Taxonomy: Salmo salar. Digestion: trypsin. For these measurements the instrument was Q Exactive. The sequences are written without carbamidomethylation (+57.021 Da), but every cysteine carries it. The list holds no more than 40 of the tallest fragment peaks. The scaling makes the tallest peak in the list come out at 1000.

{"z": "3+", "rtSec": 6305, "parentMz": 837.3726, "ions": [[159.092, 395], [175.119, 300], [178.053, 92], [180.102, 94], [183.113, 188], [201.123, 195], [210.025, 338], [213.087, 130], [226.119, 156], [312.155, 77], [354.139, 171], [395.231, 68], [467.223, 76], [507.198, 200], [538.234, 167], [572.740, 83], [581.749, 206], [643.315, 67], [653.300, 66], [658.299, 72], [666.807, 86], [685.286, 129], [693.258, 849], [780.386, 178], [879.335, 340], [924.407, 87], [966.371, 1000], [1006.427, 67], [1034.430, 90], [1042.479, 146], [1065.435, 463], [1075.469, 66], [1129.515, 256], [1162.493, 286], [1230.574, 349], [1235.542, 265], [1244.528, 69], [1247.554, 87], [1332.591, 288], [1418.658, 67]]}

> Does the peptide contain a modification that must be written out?
The answer is no.

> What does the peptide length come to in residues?
Residues: 21.

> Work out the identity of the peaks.
175.119 y1
507.198 y4
693.258 y6
879.335 y7
966.371 y8
1065.435 y9
1235.542 y11
685.286 b6
1034.430 b8
1162.493 b9
581.749 b9²⁺
1332.591 b11
666.807 b11²⁺
572.740 b9-H2O²⁺
213.087 int(PD)
159.092 imm(W)

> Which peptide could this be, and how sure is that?
SPDDNRWYQIGIVSWGEGCDR (0.99)

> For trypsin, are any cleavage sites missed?
It contains 1, located after R6.

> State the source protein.
Prothrombin (LOC106561958, A0A1S3KUC3), residues 572 to 592 (shared; other genes: 1).